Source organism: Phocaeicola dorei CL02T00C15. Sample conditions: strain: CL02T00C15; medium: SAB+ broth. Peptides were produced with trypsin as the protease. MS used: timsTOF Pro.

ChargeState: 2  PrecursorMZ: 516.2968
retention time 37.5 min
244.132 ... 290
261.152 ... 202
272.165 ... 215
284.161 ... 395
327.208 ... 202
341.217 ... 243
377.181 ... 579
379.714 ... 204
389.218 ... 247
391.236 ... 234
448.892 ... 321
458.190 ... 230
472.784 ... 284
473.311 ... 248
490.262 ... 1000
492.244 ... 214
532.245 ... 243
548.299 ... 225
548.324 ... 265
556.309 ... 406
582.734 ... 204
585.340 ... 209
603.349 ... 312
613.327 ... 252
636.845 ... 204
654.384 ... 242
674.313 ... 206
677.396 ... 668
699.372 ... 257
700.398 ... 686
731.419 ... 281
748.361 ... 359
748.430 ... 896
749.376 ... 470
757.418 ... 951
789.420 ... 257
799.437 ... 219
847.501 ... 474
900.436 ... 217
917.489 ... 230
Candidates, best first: {"SPVAGFIVNK": "secure"}
Modifications: none; Formula: C48H78N12O13; Theoretical neutral mass: 1030.5811 Da; Mass error: -2.0 ppm; Explained intensity: 33%; Neutral mass: 1030.579 Da; Order taken from the database: G5-F6, I7-V8, N9-K10
Fragment ions:
748.430: y7
677.396: y6
847.501: y8
284.161: b3
603.349: y5-NH3
244.132: y2-NH3
472.784: y9²⁺
731.419: y7-NH3
473.311: y4
389.218: internal AGFI
585.340: internal PVAGFI
261.152: y2